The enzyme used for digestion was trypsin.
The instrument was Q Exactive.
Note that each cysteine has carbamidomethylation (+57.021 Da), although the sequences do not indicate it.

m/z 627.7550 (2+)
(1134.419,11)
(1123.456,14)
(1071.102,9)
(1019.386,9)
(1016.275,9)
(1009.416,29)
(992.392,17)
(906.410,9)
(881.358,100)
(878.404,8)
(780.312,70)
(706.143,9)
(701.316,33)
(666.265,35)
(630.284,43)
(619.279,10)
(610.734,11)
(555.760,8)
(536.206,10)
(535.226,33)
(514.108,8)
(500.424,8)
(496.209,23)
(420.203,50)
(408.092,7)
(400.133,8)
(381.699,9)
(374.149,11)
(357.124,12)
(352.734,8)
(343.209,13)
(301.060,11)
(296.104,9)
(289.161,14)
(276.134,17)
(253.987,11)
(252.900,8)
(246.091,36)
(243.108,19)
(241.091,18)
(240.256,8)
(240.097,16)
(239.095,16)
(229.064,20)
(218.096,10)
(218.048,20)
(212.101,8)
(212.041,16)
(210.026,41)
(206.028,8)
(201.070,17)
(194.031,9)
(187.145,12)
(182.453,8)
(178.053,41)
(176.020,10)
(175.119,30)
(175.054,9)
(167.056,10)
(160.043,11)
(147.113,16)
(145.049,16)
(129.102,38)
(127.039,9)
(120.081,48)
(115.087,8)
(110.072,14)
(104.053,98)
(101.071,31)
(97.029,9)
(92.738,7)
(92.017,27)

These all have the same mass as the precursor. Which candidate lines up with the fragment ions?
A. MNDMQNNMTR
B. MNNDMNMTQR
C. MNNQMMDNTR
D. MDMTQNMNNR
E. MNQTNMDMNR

E, that is, MNQTNMDMNR.

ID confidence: 0.99
Ions assigned: 101.071 (imm Q) | 104.053 (imm M) | 175.119 (y1) | 218.096 (a2) | 229.064 (b2-17) | 243.108 (internal NQ) | 246.091 (b2) | 289.161 (y2) | 357.124 (b3-17) | 374.149 (b3) | 420.203 (y3) | 496.209 (y8-18^2) | 535.226 (y4) | 666.265 (y5) | 780.312 (y6) | 881.358 (y7) | 992.392 (y8-17) | 1009.416 (y8) | 1123.456 (y9)